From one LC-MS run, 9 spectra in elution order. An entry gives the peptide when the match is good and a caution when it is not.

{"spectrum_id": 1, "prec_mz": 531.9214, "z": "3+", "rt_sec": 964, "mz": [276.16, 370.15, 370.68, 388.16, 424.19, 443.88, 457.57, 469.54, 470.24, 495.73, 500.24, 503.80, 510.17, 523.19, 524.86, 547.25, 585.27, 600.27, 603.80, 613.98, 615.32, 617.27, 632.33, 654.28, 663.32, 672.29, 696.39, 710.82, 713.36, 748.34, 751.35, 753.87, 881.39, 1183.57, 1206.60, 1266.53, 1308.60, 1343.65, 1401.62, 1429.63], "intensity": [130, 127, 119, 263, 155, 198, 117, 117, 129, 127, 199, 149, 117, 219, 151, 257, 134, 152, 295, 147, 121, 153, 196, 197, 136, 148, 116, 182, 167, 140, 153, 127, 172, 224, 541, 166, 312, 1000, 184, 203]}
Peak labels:
mz,ion
276.16,y2
370.15,b3-18
388.16,b3
547.25,y9^2
600.27,b10-18^2
603.80,y10^2
663.32,y11-18^2
713.36,y6
753.87,y12^2
881.39,b7
1206.60,y10
1343.65,y11
1429.63,b12-18
Proposed sequence: SYHLHNEHQATEK (0.99)
Molecular formula: C68H100N22O23; Residues the ladder does not order: H5-E7, H8-T11, E12-K13

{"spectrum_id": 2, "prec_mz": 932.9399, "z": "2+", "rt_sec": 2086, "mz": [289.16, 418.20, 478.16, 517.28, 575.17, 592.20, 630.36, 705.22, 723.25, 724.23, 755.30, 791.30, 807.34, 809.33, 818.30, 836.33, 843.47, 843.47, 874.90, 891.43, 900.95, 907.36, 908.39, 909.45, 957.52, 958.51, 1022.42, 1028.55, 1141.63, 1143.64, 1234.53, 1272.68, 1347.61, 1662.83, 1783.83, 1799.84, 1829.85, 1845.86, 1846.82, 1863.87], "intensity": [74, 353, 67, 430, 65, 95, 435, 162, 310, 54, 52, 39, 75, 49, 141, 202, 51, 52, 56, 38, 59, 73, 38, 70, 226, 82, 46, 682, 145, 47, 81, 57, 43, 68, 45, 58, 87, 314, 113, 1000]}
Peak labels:
mz,ion
289.16,y2
418.20,y3
478.16,b4
517.28,y4
575.17,b5-17
592.20,b5
630.36,y5
723.25,b6
836.33,b7
843.47,y7
907.36,b8
957.52,y8
1028.55,y9
1141.63,y10
1234.53,b11
1272.68,y11
1347.61,b12
1863.87,precursor
Proposed sequence: SDM(+15.99)QNMIANNVIVENR as its M+1 isotope (0.90)
Molecular formula: C74H126N24O28S2; Residues the ladder does not order: S1-Q4, N10-V11, N15-R16

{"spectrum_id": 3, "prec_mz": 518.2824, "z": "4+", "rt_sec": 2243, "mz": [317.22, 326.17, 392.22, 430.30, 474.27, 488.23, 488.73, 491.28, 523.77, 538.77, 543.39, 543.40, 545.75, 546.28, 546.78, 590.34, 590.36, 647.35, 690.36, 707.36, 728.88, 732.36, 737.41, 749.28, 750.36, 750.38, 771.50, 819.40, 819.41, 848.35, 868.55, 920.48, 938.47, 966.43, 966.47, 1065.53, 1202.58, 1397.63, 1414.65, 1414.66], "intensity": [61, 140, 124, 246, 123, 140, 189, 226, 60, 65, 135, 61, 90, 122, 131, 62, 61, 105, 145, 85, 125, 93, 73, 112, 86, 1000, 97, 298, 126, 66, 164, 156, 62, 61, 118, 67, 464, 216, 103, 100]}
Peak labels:
mz,ion
317.22,y3
326.17,int. PDI
430.30,y4
488.23,b8^2
543.39,y5
732.36,b6
771.50,y7
868.55,y8
1202.58,b10
1397.63,b12-17
1414.65,b12
Proposed sequence: LIAC(+57.02)HHENVQPDILILGK (0.90)
Molecular formula: C92H152N26O26S; Residues the ladder does not order: L1-H6, E7-N8, V9-Q10, L16-K18
Probably mixed in: VYRVGDEFVVSSAK, charge 3, m/z 519.27; its peaks: y4 392.22, y5 491.28, b6 690.36, b7 819.40, b8 966.47, b9 1065.53

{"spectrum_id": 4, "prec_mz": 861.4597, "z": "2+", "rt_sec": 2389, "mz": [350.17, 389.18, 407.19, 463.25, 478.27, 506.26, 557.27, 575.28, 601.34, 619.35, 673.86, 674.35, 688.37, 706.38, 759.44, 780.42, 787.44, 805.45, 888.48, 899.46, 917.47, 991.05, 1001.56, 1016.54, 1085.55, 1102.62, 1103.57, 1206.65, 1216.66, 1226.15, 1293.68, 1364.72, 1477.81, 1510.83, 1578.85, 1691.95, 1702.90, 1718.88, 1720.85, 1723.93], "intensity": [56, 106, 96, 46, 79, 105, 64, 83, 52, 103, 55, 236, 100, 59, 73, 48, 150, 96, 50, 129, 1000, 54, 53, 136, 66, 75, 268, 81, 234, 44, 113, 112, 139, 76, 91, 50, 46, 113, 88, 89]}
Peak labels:
mz,ion
350.17,int. VSY
389.18,b4-18
407.19,b4
463.25,int. SYVL
478.27,a5
506.26,b5
601.34,b6-18
619.35,b6
688.37,b7-18
706.38,b7
787.44,b8-18
805.45,b8
899.46,y9-18
917.47,y9
1001.56,b10
1016.54,y10
1085.55,y11-18
1103.57,y11
1216.66,y12
Proposed sequence: GVSYVLSVPVNNTSGTK (0.90)
Molecular formula: C75H124N20O26; Residues the ladder does not order: G1-Y4, P9-V10, N11-K17
Probably mixed in: KIIDESGLNVHSAITLEEAANKVK, charge 3, m/z 860.48; its peaks: y7 759.44, y8 888.48, b11 1206.65, b12 1293.68, b13 1364.72, b14 1477.81, y14 1510.83, b15 1578.85, b16 1691.95, y16 1723.93

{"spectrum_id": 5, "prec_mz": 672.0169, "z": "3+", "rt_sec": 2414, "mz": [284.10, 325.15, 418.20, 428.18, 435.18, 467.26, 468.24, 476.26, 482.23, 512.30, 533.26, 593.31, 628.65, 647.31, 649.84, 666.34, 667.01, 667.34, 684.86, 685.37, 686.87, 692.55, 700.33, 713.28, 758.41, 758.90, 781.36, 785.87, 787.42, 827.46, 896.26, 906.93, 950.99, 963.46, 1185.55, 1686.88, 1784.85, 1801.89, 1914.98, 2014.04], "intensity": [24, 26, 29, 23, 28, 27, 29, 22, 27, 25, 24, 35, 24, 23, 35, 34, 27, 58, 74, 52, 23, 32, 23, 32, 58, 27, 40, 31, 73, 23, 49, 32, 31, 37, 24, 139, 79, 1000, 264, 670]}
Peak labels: nothing assigned
Proposed sequence: no peptide assigned

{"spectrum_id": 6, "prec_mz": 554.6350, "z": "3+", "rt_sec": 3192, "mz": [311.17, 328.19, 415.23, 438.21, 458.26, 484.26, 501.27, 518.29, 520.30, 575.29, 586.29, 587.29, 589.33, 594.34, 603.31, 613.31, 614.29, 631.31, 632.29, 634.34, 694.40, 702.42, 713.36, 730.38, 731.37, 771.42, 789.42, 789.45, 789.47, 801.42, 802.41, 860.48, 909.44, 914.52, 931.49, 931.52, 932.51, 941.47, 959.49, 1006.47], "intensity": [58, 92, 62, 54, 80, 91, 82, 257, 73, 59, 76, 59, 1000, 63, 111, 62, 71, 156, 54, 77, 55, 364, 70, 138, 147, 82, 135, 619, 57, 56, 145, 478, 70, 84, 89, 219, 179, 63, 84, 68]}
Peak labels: nothing assigned
Proposed sequence: unidentified
Several fragments fit a peptide of similar m/z: GGAGLQFVAASIANSGLK, charge 3, m/z 554.30; its peaks: y5 518.29, y6 589.33, y8 789.45, y9 860.48, y10 931.52, b11 959.49

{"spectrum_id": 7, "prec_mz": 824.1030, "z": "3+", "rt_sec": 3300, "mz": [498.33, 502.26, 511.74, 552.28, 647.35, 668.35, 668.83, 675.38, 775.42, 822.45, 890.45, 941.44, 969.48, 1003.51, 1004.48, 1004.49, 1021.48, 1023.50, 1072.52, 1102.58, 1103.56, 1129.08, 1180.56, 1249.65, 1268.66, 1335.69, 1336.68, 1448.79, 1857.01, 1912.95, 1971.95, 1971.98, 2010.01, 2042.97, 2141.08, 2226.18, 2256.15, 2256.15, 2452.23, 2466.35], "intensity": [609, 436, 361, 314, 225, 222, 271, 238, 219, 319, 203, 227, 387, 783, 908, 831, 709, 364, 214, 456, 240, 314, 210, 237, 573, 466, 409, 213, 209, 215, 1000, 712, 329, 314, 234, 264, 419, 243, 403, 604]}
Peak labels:
mz,ion
498.33,b5
502.26,y8^2
647.35,y5
775.42,y6
1003.51,y8
1102.58,y9
1268.66,b13
1448.79,b15-18
1971.98,y18
Proposed sequence: TLIVAPQTAGC(+57.02)VGVVPMQC(+57.02)LQVK as its M+1 isotope (0.90)
Molecular formula: C107H185N29O31S3; Residues the ladder does not order: T1-A5, P6-G13, P16-M17, C19-K23

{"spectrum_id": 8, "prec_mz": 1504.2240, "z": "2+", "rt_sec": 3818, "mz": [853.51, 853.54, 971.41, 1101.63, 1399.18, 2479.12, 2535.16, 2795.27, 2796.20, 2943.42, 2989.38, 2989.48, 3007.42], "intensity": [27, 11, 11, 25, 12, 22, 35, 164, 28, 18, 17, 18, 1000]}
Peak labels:
mz,ion
853.51,b8
1101.63,b10
2535.16,y23
2795.27,y25
3007.42,precursor
Proposed sequence: LVPYGPLLFTPAM(+15.99)MGVNYGQAC(+57.02)FEGMK (0.20); alternatively LVPYGPLLFTPAMM(+15.99)GVNYGQAC(+57.02)FEGMK (0.20); alternatively LVPYGPLLFTPAMMGVNYGQAC(+57.02)FEGM(+15.99)K (0.15)
The doubt is over which residue is modified.

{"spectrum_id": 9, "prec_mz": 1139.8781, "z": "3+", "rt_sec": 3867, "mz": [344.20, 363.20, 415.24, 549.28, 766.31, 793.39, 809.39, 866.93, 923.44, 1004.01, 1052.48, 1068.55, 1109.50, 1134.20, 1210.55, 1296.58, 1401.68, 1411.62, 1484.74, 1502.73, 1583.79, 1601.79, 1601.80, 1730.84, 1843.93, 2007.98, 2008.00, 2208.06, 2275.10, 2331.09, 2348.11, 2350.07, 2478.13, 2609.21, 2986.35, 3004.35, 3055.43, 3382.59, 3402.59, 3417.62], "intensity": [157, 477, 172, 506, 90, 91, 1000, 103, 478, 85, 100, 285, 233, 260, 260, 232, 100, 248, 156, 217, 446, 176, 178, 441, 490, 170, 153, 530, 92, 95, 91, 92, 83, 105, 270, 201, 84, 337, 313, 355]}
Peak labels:
mz,ion
344.20,b3
363.20,y3
415.24,b4
549.28,y4
809.39,y6
923.44,y7
1052.48,y8
1068.55,b11
1109.50,y9
1134.20,precursor-17^3
1210.55,y10
1401.68,b14
1411.62,y12
1502.73,b15
1583.79,b16-18
1601.80,b16
1730.84,b17
1843.93,b18
2208.06,b21
2348.11,b23-18
2350.07,y20
2478.13,b24-17
2609.21,b25
2986.35,y27-17
3055.43,b28
3417.62,precursor
Proposed sequence: VMLAPNGGNTIADFTVELYNSTGENPYWTSR (0.99)
Molecular formula: C151H225N39O50S; Residues the ladder does not order: V1-L3, P5-I11, A12-F14, N20-S21, P26-Y27, T29-R31

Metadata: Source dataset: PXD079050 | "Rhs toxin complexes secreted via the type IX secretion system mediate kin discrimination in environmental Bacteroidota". The material is from Chryseobacterium nematophagum. Conditions of this sample: material: culture supernatant (secreted proteins); genotype: wild type; time: overnight culture; extract: TCA precipitation. The protease here was trypsin. Spectra were acquired on timsTOF HT.